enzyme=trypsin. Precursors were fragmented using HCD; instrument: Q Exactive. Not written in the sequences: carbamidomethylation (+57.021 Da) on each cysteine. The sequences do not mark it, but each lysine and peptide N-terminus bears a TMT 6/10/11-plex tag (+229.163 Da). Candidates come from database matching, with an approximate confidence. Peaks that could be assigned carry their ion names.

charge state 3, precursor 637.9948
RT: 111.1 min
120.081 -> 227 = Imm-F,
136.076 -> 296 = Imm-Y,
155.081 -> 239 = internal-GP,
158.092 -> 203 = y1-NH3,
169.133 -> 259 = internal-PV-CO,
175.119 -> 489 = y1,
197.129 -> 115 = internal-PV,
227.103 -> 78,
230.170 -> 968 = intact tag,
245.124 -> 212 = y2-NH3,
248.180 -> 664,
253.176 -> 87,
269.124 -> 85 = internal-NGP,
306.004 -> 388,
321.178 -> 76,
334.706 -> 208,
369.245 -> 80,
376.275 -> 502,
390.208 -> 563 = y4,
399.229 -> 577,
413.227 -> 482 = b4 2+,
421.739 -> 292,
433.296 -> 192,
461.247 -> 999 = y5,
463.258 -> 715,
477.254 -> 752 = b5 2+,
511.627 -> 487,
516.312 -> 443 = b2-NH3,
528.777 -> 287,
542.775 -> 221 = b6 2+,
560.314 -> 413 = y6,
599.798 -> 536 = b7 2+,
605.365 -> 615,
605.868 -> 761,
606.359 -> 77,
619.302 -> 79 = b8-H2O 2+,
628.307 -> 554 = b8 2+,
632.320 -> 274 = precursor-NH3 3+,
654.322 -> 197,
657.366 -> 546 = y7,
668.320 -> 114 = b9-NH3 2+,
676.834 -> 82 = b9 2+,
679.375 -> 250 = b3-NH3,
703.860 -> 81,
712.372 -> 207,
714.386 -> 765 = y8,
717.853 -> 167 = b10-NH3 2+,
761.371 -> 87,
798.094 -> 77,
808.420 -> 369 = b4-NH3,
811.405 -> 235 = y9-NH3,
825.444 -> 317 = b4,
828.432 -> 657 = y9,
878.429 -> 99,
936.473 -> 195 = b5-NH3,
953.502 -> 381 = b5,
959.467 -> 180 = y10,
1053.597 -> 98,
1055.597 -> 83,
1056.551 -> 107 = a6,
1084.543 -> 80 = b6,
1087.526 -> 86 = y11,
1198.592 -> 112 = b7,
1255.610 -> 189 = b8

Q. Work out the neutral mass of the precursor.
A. M = (m/z − 1.00728) × 3 = 1910.963 Da.

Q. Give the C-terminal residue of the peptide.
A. Arginine, symbol R.

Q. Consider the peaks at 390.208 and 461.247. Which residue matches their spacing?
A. The separation is 71.039, consistent with alanine (A) at residue mass 71.037.

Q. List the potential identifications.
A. RFYEQMNGPVAGASR
Posterior probability: 99%

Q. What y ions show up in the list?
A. y1, y4, y5, y6, y7, y8, y9, y10 and y11.